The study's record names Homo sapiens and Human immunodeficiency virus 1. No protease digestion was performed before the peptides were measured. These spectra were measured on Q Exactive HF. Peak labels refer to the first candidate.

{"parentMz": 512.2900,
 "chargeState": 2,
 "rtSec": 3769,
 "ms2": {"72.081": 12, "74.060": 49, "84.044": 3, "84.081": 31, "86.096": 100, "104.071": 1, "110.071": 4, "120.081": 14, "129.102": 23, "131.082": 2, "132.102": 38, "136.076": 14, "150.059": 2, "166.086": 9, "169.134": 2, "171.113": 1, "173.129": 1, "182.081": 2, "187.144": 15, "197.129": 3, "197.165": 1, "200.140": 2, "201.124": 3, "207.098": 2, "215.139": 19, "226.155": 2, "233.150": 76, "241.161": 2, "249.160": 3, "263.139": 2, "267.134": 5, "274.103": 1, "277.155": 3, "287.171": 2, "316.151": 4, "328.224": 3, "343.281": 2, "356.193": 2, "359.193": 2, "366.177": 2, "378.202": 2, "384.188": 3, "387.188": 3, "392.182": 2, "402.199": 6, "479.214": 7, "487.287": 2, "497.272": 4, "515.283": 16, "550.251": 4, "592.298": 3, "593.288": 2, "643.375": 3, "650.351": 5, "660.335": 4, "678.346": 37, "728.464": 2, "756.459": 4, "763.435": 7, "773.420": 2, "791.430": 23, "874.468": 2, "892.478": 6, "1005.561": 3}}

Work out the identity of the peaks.
Imm-T 74.060, Imm-K-NH3 84.081, Imm-L/I 86.096, y1 132.102, Imm-Y 136.076, b2 200.140, y2-H2O 215.139, y2 233.150, internal-LY-CO 249.160, internal-ASD 274.103, internal-LY 277.155, b3 287.171, internal-SDL 316.151, y3-H2O 328.224, internal-YIT 378.202, b4-H2O 384.188, internal-ASDL 387.188, internal-DLY 392.182, b4 402.199, internal-SDLY 479.214, a5 487.287, b5-H2O 497.272, b5 515.283, a6 650.351, b6-H2O 660.335, b6 678.346, a7 763.435, b7-H2O 773.420, b7 791.430, b8-H2O 874.468, b8 892.478

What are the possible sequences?
KASDLYITL
Estimated confidence: 99%
Could also be: nothing close